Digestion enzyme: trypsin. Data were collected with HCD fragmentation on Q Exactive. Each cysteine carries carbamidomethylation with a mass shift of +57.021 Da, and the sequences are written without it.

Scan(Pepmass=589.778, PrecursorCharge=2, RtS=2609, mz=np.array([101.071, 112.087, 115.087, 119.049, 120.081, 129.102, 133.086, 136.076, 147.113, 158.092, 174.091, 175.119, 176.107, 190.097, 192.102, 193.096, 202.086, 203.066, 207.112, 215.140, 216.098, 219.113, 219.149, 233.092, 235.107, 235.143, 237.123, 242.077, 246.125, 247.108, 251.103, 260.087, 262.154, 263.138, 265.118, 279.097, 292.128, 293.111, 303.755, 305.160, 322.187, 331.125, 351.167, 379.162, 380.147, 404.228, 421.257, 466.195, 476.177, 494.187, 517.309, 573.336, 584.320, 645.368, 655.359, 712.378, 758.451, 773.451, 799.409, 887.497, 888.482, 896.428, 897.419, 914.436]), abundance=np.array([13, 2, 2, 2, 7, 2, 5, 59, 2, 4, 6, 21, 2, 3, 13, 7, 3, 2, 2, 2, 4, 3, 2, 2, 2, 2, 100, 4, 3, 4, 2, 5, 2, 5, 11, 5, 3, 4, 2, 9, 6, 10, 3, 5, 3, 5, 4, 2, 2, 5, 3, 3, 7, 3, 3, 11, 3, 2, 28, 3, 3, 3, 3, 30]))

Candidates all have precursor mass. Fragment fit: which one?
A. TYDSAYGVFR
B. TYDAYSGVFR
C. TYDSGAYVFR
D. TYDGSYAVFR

Best fit: C

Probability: 0.99
Explained peaks:
mz,ion
112.087,immonium R-NH3
120.081,immonium F
136.076,immonium Y
158.092,y_1-NH3
175.119,y_1
203.066,int(DS)
207.112,int(AY-CO)
216.098,int(SGA)
235.107,int(AY)
235.143,int(YV-CO)
237.123,a_2
242.077,int(DSG-H2O)
247.108,b_2-H2O
251.103,int(YD-CO)
260.087,int(DSG)
263.138,int(YV)
265.118,b_2
279.097,int(YD)
292.128,int(GAY)
305.160,y_2-NH3
322.187,y_2
331.125,int(DSGA)
379.162,int(SGAY)
380.147,b_3
404.228,y_3-NH3
421.257,y_3
584.320,y_4
655.359,y_5
712.378,y_6
799.409,y_7
896.428,y_8-H2O
914.436,y_8
Likely also present: YEELQITAGR, 2+, precursor 590.30. Ions: b_2 293.111, y_5 517.309, y_6 645.368, y_7 758.451, y_8 887.497